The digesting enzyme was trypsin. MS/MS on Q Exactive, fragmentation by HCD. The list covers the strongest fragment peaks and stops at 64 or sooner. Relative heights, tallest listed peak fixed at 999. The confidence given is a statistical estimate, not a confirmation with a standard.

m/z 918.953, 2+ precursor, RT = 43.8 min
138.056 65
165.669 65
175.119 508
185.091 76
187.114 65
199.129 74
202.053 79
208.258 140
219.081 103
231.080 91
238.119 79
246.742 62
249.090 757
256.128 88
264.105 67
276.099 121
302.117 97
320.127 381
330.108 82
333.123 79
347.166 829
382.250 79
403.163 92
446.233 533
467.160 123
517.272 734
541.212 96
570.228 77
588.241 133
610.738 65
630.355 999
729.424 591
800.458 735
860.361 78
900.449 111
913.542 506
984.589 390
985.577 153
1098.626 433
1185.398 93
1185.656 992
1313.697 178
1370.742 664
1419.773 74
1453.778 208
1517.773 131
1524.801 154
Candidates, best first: {"M(ox)TAM(ox)GQSNALAVLAVGDR": "99%"}
PTMs: oxidation on M1 and oxidation on M4
Formula: C74H129N23O27S2
Calculated mass: 1835.8870 Da
Matched intensity: 86%
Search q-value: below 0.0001
Precursor neutral mass: 1835.891 Da
Stretches of unproven order: M1-T2, G5-Q6, G16-D17
Assignments:
y1: 175.119
b2-CH4SO: 185.091
internal-AM(ox): 219.081
b2-H2O: 231.080
b2: 249.090
b3-CH4SO: 256.128
internal-AM(ox)G: 276.099
b3-H2O: 302.117
b3: 320.127
internal-M(ox)GQ: 333.123
y3: 347.166
b4-CH4SO: 403.163
y4: 446.233
b4: 467.160
y5: 517.272
b6-CH4SO: 588.241
y6: 630.355
y7: 729.424
y8: 800.458
b9-CH4SO: 860.361
y9: 913.542
y10: 984.589
y11: 1098.626
y12: 1185.656
y14: 1370.742
y15-CH4SO: 1453.778
y15: 1517.773
y16-CH4SO: 1524.801